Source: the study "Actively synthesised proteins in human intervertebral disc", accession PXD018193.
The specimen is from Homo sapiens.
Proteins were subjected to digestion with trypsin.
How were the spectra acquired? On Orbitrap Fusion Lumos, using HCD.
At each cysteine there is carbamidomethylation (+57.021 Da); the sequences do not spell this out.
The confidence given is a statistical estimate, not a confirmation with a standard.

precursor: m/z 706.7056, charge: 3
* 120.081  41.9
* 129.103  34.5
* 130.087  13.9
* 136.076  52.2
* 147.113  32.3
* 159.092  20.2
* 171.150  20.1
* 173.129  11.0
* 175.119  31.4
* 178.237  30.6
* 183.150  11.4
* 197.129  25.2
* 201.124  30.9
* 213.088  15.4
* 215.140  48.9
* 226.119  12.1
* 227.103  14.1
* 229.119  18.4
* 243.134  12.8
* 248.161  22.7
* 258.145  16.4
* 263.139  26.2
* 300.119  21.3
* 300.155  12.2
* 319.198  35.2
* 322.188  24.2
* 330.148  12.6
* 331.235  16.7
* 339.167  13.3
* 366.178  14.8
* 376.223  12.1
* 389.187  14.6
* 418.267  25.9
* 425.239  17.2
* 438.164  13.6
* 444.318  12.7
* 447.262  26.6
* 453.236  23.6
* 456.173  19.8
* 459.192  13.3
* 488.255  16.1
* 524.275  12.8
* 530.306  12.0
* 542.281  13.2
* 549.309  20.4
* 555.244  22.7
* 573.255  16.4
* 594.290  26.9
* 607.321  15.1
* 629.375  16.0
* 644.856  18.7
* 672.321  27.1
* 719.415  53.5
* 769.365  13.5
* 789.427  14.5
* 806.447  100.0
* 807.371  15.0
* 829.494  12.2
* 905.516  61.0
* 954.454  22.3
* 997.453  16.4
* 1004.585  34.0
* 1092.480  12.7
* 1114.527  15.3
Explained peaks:
147.113  y1 +K
248.161  y2 +T
319.198  y3 +A
418.267  y4 +V
549.309  y5 +M
719.415  y7 +GL
806.447  y8 +S
905.516  y9 +V
1004.585  y10 +V
243.134  b2 +EI
542.281  b5 +N[Deamidated]LA
1114.527  b11
129.103  y1-H2O
130.087  y1-NH3
201.124  y4-NH3++
789.427  y8-NH3
453.236  b4-H2O
524.275  b5-H2O
997.453  b10-H2O
215.140  a2
213.088  int PD
229.119  int IN[Deamidated]
258.145  int SGL
300.119  int PDS
300.155  int N[Deamidated]LA
389.187  int SGLM
573.255  int PDSSSV
ID: EIN[Deamidated]LAPDSSSVVVSGLMVATK
Reliability: more likely than not, 75%
Observed mass: 2117.095 Da